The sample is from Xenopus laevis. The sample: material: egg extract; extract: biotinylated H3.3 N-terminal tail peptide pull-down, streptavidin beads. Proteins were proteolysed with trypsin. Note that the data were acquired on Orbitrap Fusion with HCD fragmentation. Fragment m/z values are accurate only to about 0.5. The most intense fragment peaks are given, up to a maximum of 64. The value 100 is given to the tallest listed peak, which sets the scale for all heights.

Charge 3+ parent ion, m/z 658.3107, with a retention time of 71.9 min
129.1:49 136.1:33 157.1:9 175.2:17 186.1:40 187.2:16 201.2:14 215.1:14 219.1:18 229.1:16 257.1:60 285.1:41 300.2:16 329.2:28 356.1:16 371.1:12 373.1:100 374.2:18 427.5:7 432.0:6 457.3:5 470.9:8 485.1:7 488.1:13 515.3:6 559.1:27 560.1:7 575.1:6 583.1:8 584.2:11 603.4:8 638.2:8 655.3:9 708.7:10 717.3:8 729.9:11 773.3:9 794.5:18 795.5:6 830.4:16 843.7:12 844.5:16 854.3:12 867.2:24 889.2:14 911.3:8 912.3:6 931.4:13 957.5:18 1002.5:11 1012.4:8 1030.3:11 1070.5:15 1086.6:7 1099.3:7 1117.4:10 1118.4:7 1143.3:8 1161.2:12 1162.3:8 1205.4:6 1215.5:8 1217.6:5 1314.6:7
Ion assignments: -
First choice: unknown
Precursor neutral mass: 1971.910 Da